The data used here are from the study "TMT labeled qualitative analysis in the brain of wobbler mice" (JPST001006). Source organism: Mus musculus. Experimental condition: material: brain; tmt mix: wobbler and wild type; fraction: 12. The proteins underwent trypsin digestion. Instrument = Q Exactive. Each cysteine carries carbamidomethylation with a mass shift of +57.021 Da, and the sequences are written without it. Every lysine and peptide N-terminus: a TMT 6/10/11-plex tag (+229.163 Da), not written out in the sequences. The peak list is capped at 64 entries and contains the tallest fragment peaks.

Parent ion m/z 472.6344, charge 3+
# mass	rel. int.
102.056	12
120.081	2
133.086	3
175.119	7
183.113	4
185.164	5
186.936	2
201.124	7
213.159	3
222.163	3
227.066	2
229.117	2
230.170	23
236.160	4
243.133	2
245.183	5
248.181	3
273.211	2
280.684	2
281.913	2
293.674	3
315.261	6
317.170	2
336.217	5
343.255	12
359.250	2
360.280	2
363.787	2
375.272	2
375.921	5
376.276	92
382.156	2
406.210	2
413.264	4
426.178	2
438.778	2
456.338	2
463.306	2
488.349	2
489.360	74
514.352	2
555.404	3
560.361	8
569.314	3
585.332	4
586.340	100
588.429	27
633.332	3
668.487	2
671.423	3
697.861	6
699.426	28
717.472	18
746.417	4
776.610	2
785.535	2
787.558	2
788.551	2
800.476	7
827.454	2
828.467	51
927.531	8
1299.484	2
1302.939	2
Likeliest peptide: IQDIEVLK [very high, 99%]
Modified residues: only the fixed ones; Precursor error: +0.9 ppm; Backbone bonds with an ion: 6 of 7; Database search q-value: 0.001; From protein: Leucine-rich glioma-inactivated protein 1 (Lgi1, Q9JIA1); Position in protein: 321-328; Species: Mus musculus
Assignments:
y1 +K: 376.276
y2 +L: 489.360
y2^2: 245.183
y3 +V: 588.429
y4 +E: 717.472
b1 +I: 343.255
b3 +QD: 586.340
b4 +I: 699.426
b5 +E: 828.467
b6 +V: 927.531
y1-17: 359.250
b3-17: 569.314
a1: 315.261
a5: 800.476
internal VL-28: 185.164
internal DI-28: 201.124
internal VL: 213.159
internal DI: 229.117
internal IE: 243.133
E immonium: 102.056
cleaved tag: 230.170